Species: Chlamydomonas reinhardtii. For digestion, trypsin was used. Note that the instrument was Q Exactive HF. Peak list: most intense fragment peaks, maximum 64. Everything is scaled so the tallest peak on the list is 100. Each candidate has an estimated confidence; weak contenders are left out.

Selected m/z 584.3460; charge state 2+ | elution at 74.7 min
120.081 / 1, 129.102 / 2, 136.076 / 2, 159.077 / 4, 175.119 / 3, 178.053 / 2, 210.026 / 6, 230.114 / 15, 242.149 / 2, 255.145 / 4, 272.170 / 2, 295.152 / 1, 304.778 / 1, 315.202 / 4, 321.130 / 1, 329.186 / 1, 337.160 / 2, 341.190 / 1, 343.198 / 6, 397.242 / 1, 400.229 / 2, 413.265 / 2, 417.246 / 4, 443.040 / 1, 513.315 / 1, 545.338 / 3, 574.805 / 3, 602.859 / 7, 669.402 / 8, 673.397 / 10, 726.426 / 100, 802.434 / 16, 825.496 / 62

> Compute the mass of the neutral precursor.
By the relation M = (m/z − 1.00728) × 2, M is 1166.677 Da.

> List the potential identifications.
{"TGALVGGVLGAPR": 0.99}

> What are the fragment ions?
159.077 b2; 175.119 y1; 230.114 b3; 242.149 internal GAL; 255.145 y2-NH3; 272.170 y2; 315.202 a4; 343.198 b4; 400.229 y4; 513.315 y5; 669.402 y7; 726.426 y8

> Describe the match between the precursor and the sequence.
Compared with the calculated m/z (584.3459), the error amounts to +0.2 ppm.

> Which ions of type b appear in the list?
b2, b3 and b4.

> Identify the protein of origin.
Uncharacterized protein (CHLRE_12g532100v5, A0A2K3D4W3), residues 209 to 221.

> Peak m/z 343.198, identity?
That peak, m/z 343.198, is b4: the first 4 residues (TGAL), charge 1+.